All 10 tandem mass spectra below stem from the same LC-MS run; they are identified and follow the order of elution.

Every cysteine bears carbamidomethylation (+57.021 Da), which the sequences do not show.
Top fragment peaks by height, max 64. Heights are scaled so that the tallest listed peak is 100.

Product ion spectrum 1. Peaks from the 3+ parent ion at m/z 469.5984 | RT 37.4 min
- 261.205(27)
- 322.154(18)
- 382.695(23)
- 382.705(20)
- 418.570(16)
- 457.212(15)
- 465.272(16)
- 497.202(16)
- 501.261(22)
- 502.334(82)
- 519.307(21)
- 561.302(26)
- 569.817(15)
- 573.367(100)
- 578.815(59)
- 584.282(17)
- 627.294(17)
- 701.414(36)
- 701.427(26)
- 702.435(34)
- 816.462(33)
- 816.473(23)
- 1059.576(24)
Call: LHPDKDQATLLR - firm, 99%
Matched peaks: y5 (573.367) | y4 (502.334) | y10++ (578.815) | y7 (816.462) | y6 (701.427) | y9 (1059.576) | y10-H2O++ (569.817)

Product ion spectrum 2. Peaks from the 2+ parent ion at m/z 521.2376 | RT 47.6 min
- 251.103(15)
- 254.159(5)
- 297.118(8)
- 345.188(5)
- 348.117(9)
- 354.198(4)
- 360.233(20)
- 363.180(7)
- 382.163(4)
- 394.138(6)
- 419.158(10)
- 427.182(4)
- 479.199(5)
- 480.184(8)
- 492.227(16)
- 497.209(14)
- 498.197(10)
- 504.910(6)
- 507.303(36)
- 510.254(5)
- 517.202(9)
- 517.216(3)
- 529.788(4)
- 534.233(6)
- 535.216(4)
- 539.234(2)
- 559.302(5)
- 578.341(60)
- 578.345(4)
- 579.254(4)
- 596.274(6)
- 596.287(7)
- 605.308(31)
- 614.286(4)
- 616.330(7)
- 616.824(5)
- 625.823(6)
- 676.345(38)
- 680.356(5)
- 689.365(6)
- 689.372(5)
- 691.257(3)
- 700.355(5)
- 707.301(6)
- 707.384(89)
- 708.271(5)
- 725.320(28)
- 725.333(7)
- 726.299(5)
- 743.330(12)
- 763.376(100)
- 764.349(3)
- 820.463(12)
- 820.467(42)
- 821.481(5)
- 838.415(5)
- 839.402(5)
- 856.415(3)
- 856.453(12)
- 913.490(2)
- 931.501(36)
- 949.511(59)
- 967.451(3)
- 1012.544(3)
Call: DYSAIEGMR - firm, 99%
Matched peaks: y7 (763.376) | y6 (676.345) | y5 (605.308) | y4 (492.227) | a2 (251.103) | b4-H2O (419.158) | b3-H2O (348.117) | y3 (363.180)

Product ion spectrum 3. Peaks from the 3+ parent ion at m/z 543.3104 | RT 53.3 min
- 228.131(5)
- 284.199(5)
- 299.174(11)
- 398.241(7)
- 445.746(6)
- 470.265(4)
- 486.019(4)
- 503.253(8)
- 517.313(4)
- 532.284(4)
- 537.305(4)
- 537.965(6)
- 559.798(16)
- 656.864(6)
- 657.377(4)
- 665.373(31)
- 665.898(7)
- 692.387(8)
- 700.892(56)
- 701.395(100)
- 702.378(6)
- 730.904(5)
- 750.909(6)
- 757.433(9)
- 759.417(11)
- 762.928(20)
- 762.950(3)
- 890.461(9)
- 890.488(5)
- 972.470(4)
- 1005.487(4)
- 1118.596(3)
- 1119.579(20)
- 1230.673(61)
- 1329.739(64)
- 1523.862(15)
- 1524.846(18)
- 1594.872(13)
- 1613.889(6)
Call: NLAVLLDANRTGKDK - good, 90%
Matched peaks: y12 (1329.739) | y11 (1230.673) | y13++ (700.892) | y12++ (665.373) | y14++ (757.433) | b4 (398.241) | y12-NH3++ (656.864) | b2 (228.131) | p-H2O+++ (537.305)

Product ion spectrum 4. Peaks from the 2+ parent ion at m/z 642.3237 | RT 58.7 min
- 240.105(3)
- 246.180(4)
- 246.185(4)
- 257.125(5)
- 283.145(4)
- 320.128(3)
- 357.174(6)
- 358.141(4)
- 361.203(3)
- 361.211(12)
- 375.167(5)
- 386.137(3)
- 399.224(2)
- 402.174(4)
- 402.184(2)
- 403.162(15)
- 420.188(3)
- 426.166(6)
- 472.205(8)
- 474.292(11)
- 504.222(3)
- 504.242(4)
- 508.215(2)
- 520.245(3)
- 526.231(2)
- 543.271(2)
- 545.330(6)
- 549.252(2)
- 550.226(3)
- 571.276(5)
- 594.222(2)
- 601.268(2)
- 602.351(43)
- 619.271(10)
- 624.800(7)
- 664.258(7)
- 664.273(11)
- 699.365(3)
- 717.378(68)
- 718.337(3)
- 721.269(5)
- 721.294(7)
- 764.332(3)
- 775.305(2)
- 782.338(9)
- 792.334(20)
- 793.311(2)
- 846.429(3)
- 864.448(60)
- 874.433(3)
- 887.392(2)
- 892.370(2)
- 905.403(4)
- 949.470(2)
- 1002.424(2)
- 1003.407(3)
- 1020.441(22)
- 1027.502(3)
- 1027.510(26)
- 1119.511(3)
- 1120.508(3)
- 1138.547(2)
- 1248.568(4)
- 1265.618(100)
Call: QQYFDGALDVK - firm, 99%
Matched peaks: y7 (717.378) | y8 (864.448) | y6 (602.351) | y9 (1027.510) | b9-H2O (1020.441) | b7-H2O (792.334) | b3-NH3 (403.162) | y3 (361.211) | b5-H2O (664.273) | y4 (474.292) | b6-H2O (721.294) | int(DGAL) (357.174) | int(YFD) (426.166) | y5 (545.330) | b2 (257.125) | y2 (246.180) | b3-H2O (402.174) | y7-H2O (699.365) | b4-NH3 (550.226) | b3 (420.188) | b10-H2O 13C (1120.508) | y8-H2O (846.429) | b10-H2O (1119.511) | b7-NH3 (793.311) | int(ALDV) (399.224) | y10-NH3 (1138.547)

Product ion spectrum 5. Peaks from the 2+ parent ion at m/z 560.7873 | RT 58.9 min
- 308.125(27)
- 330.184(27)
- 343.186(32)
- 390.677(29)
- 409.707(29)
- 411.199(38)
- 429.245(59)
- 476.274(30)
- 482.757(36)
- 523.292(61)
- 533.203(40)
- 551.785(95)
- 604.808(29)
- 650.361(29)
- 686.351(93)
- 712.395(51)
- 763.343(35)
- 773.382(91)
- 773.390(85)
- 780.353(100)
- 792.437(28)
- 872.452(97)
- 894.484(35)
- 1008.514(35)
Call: FTVSYGTAFK - good, 90%
Matched peaks: y8 (872.452) | p-H2O++ (551.785) | y6 (686.351) | y7 (773.382) | y5 (523.292) | int(SYG) (308.125) | b3-H2O (330.184)

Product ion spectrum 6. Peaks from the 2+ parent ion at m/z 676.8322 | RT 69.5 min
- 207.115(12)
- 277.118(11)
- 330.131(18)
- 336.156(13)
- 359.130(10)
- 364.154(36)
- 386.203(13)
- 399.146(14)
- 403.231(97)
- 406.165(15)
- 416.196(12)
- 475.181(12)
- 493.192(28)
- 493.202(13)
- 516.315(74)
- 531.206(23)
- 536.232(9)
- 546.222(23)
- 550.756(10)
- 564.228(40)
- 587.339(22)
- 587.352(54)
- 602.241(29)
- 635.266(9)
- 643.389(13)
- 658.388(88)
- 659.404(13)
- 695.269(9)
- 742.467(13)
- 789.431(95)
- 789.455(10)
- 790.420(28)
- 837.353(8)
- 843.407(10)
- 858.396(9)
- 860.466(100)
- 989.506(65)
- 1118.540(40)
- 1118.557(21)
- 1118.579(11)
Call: SFEEAMAAIAANK - firm, 99%
Matched peaks: y9 (860.466) | y4 (403.231) | y8 (789.431) | y7 (658.388) | y5 (516.315) | y10 (989.506) | y6 (587.352) | b5 (564.228) | b3 (364.154) | b4 (493.192) | b5-H2O (546.222) | y11 (1118.557) | int(EEA) (330.131) | y4-NH3 (386.203) | a3 (336.156) | a2 (207.115) | b4-H2O (475.181) | int(FE) (277.118) | a5 (536.232) | b6 (695.269) | b8 (837.353)

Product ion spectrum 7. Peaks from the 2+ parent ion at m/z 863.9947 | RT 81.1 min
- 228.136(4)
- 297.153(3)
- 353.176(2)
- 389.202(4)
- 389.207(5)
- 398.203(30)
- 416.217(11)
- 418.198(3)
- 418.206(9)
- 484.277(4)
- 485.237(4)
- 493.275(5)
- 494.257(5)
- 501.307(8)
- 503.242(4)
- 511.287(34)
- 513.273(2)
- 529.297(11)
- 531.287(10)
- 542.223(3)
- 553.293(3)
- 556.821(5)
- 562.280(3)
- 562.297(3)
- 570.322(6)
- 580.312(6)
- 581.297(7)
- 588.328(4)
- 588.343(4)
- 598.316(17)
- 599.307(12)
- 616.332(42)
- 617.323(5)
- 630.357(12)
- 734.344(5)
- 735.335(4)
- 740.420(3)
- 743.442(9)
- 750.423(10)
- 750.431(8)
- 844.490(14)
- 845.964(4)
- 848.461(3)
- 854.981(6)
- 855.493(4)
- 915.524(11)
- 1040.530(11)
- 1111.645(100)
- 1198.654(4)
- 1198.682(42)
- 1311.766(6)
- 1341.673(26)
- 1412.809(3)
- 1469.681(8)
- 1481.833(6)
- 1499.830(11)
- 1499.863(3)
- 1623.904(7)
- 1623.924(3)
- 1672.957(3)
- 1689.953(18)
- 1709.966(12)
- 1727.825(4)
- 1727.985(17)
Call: NISTLSPVATLVINER - firm, 99%
Matched peaks: y10 (1111.645) | y11 (1198.682) | b6 (616.332) | b5-H2O (511.287) | b4-H2O (398.203) | b6-H2O (598.316) | y7 (844.490) | b6-NH3 (599.307) | y5 (630.357) | b5 (529.297) | y8 (915.524) | y14 (1499.830) | b4 (416.217) | y4 (531.287) | y14++ (750.423) | y3 (418.206) | y6 (743.442) | a5 (501.307) | p-H2O++ (854.981) | y14-H2O (1481.833) | y12 (1311.766) | b2 (228.136) | int(STLS) (389.202) | b3-H2O (297.153) | y13 (1412.809) | y4-H2O (513.273)

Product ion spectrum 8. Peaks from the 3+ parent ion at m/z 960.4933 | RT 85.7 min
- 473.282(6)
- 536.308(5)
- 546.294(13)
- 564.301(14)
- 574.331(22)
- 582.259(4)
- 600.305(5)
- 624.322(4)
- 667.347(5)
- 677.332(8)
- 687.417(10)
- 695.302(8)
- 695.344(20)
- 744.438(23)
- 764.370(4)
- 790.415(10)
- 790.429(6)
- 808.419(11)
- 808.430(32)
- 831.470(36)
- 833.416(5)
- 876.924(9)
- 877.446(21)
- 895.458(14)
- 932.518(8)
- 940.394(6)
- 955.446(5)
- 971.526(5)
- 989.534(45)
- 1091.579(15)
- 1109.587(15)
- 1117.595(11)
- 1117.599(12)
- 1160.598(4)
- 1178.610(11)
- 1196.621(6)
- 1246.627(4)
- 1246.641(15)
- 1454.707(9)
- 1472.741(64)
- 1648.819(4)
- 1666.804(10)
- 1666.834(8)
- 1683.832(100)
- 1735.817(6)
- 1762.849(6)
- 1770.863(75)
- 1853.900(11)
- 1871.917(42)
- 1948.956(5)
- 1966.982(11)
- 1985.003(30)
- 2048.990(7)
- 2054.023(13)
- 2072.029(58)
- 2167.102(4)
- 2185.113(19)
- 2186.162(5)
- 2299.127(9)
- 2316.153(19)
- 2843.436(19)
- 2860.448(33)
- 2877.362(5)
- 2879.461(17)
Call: IYTSVMLSLTSPNPEEQGTSGITNALR - firm, 99%
Matched peaks: y16 (1683.832) | y17 (1770.863) | y14 (1472.741) | y20 (2072.029) | y10 (989.534) | y18 (1871.917) | y8 (831.470) | b7 (808.430) | y19 (1985.003) | y7 (744.438) | y5 (574.331) | b8-H2O (877.446) | b6 (695.344) | y21 (2185.113) | y22 (2316.153) | p (2879.461) | b10 (1109.587) | y12 (1246.641) | b10-H2O (1091.579) | b8 (895.458) | b5 (564.301) | y20-H2O (2054.023) | b5-H2O (546.294) | y18-H2O (1853.900) | b11-H2O (1178.610) | y11 (1117.595) | y19-H2O (1966.982) | y16-NH3 (1666.804) | b7-H2O (790.415) | y6 (687.417) | y17-H2O++ (876.924) | y22-NH3 (2299.127) | b6-H2O (677.332) | int(PNPEEQ) (695.302) | y9 (932.518) | b19 (2048.990) | y4 (473.282) | b16 (1762.849) | b11 (1196.621) | a6 (667.347) | y16-H2O++ (833.416) | y10-H2O (971.526) | a5 (536.308) | y21-H2O (2167.102)

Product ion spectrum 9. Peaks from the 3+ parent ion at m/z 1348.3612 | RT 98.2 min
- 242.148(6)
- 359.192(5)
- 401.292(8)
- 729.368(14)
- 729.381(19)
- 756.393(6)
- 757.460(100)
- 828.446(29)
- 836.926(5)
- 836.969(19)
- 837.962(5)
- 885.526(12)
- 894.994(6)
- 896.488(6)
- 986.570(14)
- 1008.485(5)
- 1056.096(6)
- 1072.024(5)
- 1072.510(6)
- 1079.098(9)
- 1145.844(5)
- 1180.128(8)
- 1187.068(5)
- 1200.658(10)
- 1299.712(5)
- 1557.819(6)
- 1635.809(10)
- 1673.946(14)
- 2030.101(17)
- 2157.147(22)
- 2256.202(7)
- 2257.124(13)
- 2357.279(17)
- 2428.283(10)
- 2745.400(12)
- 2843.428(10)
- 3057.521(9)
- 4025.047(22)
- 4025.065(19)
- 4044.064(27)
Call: SAVTEGALVTNGQANAMATVQQLDPIYVDVTQPSTALLR - good, 90%
Matched peaks: y7 (757.460) | b9 (828.446) | y19 (2157.147) | y15++ (836.969) | b8 (729.381) | y21 (2357.279) | y9 (986.570) | y8 (885.526) | b28 (2843.428) | y11 (1200.658) | y22 (2428.283) | y19++ (1079.098) | b30 (3057.521) | y3 (401.292) | y20 (2256.202) | int(QL) (242.148) | y29++ (1557.819) | y12 (1299.712) | b4 (359.192)

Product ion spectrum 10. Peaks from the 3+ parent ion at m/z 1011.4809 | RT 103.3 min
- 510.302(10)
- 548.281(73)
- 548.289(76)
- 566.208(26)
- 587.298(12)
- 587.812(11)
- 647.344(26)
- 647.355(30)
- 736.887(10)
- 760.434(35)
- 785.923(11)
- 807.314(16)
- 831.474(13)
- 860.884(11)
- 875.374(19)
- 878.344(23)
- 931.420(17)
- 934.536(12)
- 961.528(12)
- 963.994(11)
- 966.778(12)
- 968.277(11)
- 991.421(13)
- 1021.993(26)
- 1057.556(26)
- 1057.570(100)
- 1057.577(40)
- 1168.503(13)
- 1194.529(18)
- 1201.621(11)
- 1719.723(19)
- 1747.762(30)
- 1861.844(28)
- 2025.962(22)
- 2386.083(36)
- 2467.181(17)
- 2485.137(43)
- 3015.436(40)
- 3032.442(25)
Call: SFSEDPGSALNGGDLNWIDPEALVPEFR - good, 90%
Matched peaks: y9 (1057.570) | y4 (548.281) | b24 (2485.137) | b23 (2386.083) | y6 (760.434) | y5 (647.355) | b17 (1747.762) | b5 (566.208) | b9 (878.344) | y23 (2467.181) | b8 (807.314) | b10 (991.421) | y7 (831.474)

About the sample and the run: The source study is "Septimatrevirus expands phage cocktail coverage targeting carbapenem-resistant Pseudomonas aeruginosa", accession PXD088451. Septimatrevirus and Pbunavirus phages were isolated and characterized for host range against carbapenem-resistant Pseudomonas aeruginosa, cytotoxicity and cocktail stability. Proteomics was used to characterize a purified phage preparation (virion proteins); a single run is deposited. Digestion: trypsin. Acquisition instrument: timsTOF HT.